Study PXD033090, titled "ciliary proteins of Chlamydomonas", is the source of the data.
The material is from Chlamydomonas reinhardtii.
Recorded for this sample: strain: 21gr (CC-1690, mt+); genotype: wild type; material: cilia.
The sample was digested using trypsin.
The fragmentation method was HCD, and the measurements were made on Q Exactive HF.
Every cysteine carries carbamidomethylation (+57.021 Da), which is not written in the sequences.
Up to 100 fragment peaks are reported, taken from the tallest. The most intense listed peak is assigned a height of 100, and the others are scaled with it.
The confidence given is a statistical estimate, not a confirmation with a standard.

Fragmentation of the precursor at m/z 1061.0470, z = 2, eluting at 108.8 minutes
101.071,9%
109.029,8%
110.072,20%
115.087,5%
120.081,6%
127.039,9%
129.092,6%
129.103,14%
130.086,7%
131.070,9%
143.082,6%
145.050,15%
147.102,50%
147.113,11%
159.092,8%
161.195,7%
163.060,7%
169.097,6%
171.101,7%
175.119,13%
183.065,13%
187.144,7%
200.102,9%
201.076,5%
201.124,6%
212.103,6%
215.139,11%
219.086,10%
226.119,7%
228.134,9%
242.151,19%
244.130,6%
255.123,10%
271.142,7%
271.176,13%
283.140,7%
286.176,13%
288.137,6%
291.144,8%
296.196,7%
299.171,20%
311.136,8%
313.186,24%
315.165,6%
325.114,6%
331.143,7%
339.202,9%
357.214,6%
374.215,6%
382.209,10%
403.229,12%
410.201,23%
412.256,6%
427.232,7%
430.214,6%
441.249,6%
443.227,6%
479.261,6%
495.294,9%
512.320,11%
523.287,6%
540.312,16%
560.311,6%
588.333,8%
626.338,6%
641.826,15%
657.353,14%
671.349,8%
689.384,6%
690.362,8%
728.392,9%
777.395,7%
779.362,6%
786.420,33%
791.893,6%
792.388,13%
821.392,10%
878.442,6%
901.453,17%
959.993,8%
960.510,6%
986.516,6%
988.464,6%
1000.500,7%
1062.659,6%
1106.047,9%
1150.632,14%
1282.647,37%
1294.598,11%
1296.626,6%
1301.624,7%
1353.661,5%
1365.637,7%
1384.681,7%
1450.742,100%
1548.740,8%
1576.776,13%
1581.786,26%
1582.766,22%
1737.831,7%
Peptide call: LQAAGVMPAPNAVDGAAAAAAAGR
Certainty: 0.99
Mods: none | Theoretical neutral mass: 2120.0797 Da | Precursor mass error: -0.1 ppm | Share of listed intensity explained: 38% | Backbone bonds with an ion: 12 of 23 | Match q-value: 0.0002 | Protein match: Right handed beta helix domain-containing protein (CHLRE_17g731500v5, A0A2K3CR08) | Taxon: Chlamydomonas reinhardtii
Explained peaks:
| m/z | ion |
|---|---|
| 101.071 | imm. Q |
| 175.119 | y1 |
| 200.102 | internal AAG |
| 228.134 | internal AGV |
| 242.151 | b2 |
| 271.142 | internal QAA |
| 283.140 | internal APN |
| 288.137 | internal GVM |
| 299.171 | internal AAGV |
| 313.186 | b3 |
| 374.215 | y4 |
| 382.209 | internal PNAV |
| 441.249 | b5 |
| 512.320 | a6 |
| 523.287 | b6-NH3 |
| 540.312 | b6 |
| 641.826 | y15(2+) |
| 671.349 | b7 |
| 786.420 | y10 |
| 901.453 | y11 |
| 1000.500 | y12 |
| 1282.647 | y15 |
| 1353.661 | y16 |
| 1450.742 | y17 |
| 1581.786 | y18 |